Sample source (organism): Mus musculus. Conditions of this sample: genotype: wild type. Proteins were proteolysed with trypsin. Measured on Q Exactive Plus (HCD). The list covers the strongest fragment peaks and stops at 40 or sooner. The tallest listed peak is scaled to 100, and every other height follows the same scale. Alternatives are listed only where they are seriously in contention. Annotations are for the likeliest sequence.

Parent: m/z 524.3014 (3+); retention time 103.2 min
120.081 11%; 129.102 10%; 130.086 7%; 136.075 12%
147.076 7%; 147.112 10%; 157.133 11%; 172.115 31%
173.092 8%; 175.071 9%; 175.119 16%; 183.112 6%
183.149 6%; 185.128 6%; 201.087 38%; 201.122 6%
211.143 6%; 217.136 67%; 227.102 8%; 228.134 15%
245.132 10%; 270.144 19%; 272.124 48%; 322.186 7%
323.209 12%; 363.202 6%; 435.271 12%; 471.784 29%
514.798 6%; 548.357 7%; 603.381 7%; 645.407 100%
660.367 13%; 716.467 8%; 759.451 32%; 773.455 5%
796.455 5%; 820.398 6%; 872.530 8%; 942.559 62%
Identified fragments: [(147.112, "y1"), (603.381, "y5"), (716.467, "y6"), (942.559, "y8"), (471.784, "y8^2+"), (245.132, "b2"), (129.102, "y1-H2O"), (130.086, "y1-NH3"), (201.122, "y4-NH3^2+"), (217.136, "a2"), (272.124, "int(AEA)")]
Shortlist:
* MIAEAIPELK(cam)ASIK - very low
Precursor neutral mass: 1569.882 Da